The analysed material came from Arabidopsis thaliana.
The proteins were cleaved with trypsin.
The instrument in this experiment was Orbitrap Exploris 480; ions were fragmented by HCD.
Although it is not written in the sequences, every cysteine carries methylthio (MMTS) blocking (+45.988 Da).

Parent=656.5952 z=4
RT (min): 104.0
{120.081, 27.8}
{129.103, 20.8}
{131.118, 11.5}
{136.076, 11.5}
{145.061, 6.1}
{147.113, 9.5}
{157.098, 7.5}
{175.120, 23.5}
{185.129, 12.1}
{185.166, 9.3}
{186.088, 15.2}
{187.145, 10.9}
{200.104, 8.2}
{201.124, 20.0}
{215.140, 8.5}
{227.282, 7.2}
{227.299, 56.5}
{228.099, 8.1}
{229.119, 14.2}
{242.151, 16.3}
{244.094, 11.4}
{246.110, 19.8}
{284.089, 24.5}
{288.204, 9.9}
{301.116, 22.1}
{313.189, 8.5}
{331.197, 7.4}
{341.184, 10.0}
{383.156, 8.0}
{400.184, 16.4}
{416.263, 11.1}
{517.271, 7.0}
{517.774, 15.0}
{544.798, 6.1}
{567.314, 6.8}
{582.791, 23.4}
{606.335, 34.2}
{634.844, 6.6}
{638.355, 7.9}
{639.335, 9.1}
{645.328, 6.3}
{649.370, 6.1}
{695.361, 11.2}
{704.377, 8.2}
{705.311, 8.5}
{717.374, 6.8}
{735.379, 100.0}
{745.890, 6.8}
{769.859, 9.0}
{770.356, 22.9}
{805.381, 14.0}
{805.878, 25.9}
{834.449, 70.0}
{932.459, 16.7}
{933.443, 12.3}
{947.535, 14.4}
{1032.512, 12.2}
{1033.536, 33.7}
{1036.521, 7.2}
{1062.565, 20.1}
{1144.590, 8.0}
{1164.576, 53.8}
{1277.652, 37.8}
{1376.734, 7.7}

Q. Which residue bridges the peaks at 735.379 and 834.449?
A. A gap of 99.070 fits valine (V), residue mass 99.068.

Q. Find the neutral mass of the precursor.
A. (m/z − 1.00728) × 4 = 2622.352 Da.

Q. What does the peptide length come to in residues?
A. Residues: 22.

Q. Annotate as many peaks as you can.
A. 175.120 is y1 | 288.204 is y2 | 416.263 is y3 | 606.335 is y4 | 735.379 is y5 | 834.449 is y6 | 947.535 is y7 | 1062.565 is y8 | 242.151 is b2 | 704.377 is b6 | 1033.536 is b9 | 517.271 is b9²⁺ | 1164.576 is b10 | 582.791 is b10²⁺ | 1277.652 is b11 | 639.335 is b11²⁺ | 1376.734 is b12 | 717.374 is b13²⁺ | 129.103 is internal VG-CO | 157.098 is internal VG | 186.088 is internal GQ | 201.124 is internal VT | 229.119 is internal VE | 244.094 is internal QD | 301.116 is internal GQD | 400.184 is internal VGQD

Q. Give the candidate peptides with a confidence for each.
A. {"LQVEHPVTEMIVGQDLVEW[Trp->Kynurenin]QIR": "strong, 90%"}

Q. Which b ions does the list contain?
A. b2, b6, b9, b10, b11, b12 and b13.

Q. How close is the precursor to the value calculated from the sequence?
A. We calculate m/z 656.5942, so the error is +1.6 ppm.

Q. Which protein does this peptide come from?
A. Methylcrotonoyl-CoA carboxylase subunit alpha, mitochondrial (MCCA, Q42523), residues 330 to 351; the same sequence is also encoded elsewhere (other genes: 2).